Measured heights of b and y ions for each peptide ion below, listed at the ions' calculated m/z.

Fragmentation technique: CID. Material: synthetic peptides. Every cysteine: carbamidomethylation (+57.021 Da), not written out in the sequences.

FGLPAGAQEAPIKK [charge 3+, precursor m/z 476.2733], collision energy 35
138.108	1	y2^2
147.113	13	y1
205.097	668	b2
243.176	18	y4^2
275.208	21	y2
278.694	48	y5^2
318.181	733	b3
343.216	9	y6^2
388.292	7	y3
407.245	39	y7^2
415.234	27	b4
442.764	20	y8^2
471.274	3	y9^2
485.345	84	y4
486.271	39	b5
506.793	156	y10^2
543.293	38	b6
611.861	829	y12^2
614.330	44	b7
640.372	999	y13^2
640.854	974	b13^2
685.424	65	y6
742.388	10	b8
813.483	22	y7
871.431	25	b9
884.520	4	y8
941.541	13	y9
942.468	13	b10
1012.579	5	y10
1109.631	1	y11
1152.605	10	b12

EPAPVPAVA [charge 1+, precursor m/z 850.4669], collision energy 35
260.160	4	y3
298.140	10	b3
357.213	999	y4
395.193	5	b4
456.282	9	y5
494.261	339	b5
553.334	520	y6
591.314	10	b6
624.372	160	y7
662.351	176	b7
721.424	18	y8
761.419	718	b8

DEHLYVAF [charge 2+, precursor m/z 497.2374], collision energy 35
166.086	414	y1
237.123	258	y2
245.077	4	b2
248.114	1	b4^2
329.645	1	b5^2
336.192	65	y3
375.203	4	y6^2
379.179	4	b6^2
382.136	13	b3
414.698	193	b7^2
439.724	13	y7^2
495.220	1	b4
612.339	6	y5
658.283	125	b5
749.398	5	y6
757.352	451	b6
828.389	999	b7

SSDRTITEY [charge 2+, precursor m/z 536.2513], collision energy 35
175.071	13	b2
182.081	344	y1
290.098	5	b3
311.124	123	y2
381.193	21	b7^2
412.171	360	y3
445.714	519	b8^2
449.219	1	y7^2
492.735	8	y8^2
525.255	21	y4
547.247	33	b5
626.303	28	y5
660.331	686	b6
761.379	508	b7
782.404	21	y6
890.421	999	b8
897.431	58	y7
984.463	1	y8

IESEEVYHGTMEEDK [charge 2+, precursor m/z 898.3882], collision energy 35
262.140	36	y2
330.166	38	b3
391.182	69	y3
405.171	7	y7^2
459.209	36	b4
494.225	3	b8^2
520.225	121	y4
555.232	37	y9^2
588.251	57	b5
604.766	34	y10^2
651.265	162	y5
669.288	148	y11^2
687.320	114	b6
703.301	26	b12^2
733.809	131	y12^2
752.313	156	y6
777.325	999	y13^2
809.335	821	y7
825.335	49	b14^2
841.846	186	y14^2
850.383	128	b7
946.393	740	y8
987.442	412	b8
1044.463	80	b9
1109.457	991	y9
1145.511	127	b10
1208.525	344	y10
1276.551	95	b11
1337.568	154	y11
1405.594	159	b12
1466.610	47	y12
1534.637	220	b13
1553.642	140	y13
1649.664	199	b14
1682.685	6	y14

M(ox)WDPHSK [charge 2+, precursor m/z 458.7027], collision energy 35
147.113	27	y1
234.145	99	y2
292.145	4	y5^2
334.122	263	b2
342.134	4	b5^2
371.204	79	y3
385.185	75	y6^2
449.149	999	b3
468.257	580	y4
546.202	9	b4
583.283	284	y5
683.261	103	b5
769.363	67	y6
770.293	71	b6

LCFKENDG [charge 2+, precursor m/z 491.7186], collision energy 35
191.066	24	y2
274.122	390	b2
275.146	36	b4^2
305.109	10	y3
339.668	1	b5^2
355.161	3	y6^2
396.689	11	b6^2
421.190	53	b3
434.152	10	y4
435.177	153	y7^2
454.203	405	b7^2
549.285	7	b4
562.247	90	y5
678.328	17	b5
709.315	999	y6
792.371	50	b6
869.346	99	y7
907.398	3	b7

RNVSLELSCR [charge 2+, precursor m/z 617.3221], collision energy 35
175.119	45	y1
271.151	46	b2
335.150	60	y2
350.193	19	b6^2
370.220	62	b3
389.200	10	y6^2
422.182	67	y3
450.251	35	b8^2
457.252	85	b4
482.250	32	y8^2
530.266	31	b9^2
535.266	821	y4
539.271	170	y9^2
570.336	179	b5
664.308	77	y5
699.378	999	b6
777.392	94	y6
812.462	393	b7
864.424	203	y7
899.495	233	b8
963.493	219	y8
1059.525	244	b9
1077.536	527	y9

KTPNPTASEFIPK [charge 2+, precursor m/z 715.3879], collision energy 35
230.150	43	b2
244.166	329	y2
320.177	1	b6^2
327.203	2	b3
357.250	26	y3
396.219	19	y7^2
399.211	29	b8^2
441.246	38	b4
463.733	13	b9^2
495.269	85	y9^2
504.318	92	y4
537.267	14	b10^2
538.298	3	b5
552.290	53	y10^2
593.809	23	b11^2
600.817	999	y11^2
633.361	54	y5
639.346	32	b6
642.335	98	b12^2
651.340	663	y12^2
720.393	42	y6
791.430	37	y7
797.415	6	b8
892.477	32	y8
926.458	110	b9
989.530	614	y9
1073.526	70	b10
1103.573	38	y10
1186.610	879	b11
1200.626	696	y11
1283.663	41	b12
1301.674	84	y12

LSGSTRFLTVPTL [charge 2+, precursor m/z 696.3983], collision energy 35
233.150	20	y2
330.202	458	y3
345.177	1	b4
429.271	39	y4
431.743	1	b8^2
446.225	1	b5
473.790	3	y8^2
482.267	1	b9^2
524.313	1	y9^2
530.318	19	y5
531.801	14	b10^2
580.327	12	b11^2
596.340	3	y11^2
602.326	12	b6
630.851	35	b12^2
639.856	5	y12^2
643.403	6	y6
749.394	8	b7
790.471	7	y7
862.478	78	b8
946.572	4	y8
963.526	69	b9
1047.620	3	y9
1062.594	999	b10
1134.652	1	y10
1159.647	1	b11
1191.673	3	y11
1260.695	1	b12
1278.705	1	y12